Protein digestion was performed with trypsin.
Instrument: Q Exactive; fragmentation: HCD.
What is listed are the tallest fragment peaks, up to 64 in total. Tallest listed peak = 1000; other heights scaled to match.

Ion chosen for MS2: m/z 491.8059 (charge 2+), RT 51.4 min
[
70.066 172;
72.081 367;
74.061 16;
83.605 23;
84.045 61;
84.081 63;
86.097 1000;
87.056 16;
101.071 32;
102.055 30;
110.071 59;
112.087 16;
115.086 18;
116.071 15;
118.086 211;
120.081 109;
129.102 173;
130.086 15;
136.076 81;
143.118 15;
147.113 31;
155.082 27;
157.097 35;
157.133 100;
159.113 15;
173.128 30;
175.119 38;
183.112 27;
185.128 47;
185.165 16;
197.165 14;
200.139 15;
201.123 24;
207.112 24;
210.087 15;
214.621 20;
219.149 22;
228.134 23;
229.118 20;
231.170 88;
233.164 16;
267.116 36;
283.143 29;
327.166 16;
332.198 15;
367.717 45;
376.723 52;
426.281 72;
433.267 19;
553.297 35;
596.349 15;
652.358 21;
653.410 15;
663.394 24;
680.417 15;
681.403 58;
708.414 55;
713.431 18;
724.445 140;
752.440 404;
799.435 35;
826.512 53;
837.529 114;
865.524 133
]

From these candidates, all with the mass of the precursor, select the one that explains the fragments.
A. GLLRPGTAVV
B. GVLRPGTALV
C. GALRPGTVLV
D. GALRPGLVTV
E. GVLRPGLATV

Option: B; peptide: GVLRPGTALV.

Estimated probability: 0.99
Peaks accounted for:
70.066 immonium P
72.081 immonium V
74.061 immonium T
86.097 immonium L/I
112.087 immonium R-NH3
118.086 y1
129.102 a2
155.082 int. PG
157.097 b2
157.133 int. AL-CO
185.128 int. AL
231.170 y2
327.166 int. PGTA
332.198 b7-H2O 2+
367.717 b8-H2O 2+
376.723 b8 2+
426.281 b4
433.267 b9 2+
653.410 a7
663.394 b7-H2O
681.403 b7
713.431 y7
724.445 a8
752.440 b8
826.512 y8
837.529 a9
865.524 b9